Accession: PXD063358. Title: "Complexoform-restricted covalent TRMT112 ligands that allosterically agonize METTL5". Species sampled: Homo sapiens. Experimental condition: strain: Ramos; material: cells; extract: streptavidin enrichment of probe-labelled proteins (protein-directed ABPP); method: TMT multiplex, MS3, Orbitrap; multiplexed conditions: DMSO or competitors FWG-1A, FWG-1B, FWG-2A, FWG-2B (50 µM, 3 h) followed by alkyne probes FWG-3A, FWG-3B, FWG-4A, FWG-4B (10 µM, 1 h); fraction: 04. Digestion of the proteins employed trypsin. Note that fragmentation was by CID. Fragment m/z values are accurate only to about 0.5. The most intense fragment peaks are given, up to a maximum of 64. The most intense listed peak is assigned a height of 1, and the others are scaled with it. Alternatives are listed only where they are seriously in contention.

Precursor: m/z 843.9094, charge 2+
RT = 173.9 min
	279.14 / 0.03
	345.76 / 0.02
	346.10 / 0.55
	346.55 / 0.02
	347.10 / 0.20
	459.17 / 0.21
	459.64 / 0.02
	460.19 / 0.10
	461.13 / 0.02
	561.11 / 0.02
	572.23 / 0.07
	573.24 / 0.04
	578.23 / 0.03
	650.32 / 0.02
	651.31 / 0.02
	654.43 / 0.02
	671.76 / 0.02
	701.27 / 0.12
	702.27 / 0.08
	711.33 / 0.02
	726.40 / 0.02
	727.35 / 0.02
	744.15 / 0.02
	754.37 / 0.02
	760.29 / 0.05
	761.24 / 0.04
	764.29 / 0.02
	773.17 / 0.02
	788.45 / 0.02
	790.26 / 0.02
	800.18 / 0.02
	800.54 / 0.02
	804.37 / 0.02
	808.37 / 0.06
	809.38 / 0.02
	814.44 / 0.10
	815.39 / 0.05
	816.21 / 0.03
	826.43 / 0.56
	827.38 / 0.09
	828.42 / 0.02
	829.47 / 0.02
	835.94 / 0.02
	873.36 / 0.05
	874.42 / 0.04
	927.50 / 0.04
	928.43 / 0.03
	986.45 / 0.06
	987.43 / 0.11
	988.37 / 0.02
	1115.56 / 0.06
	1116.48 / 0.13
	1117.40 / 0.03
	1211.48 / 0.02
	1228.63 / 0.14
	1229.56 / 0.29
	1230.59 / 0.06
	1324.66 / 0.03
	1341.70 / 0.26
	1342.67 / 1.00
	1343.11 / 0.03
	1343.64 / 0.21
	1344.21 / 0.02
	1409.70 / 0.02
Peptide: IDGVEDMLLELLPDD - probable
Chemical formula: C73H119N15O28S | Intensity explained: 33% | Bond coverage: 6 of 14 | Protein's organism: Homo sapiens | Precursor neutral mass: 1685.804 Da | Order not fixed by the main ion series: I1-M7, P13-D15
Peak assignments:
346.10: y3+
459.17: y4+
572.23: y5+
573.24: y5+ iso1
701.27: y6+
760.29: b7+
814.44: y7+
815.39: y7+ iso1
873.36: b8+
927.50: y8+
986.45: b9+
1115.56: b10+
1228.63: b11+
1324.66: b12-NH3+
1341.70: b12+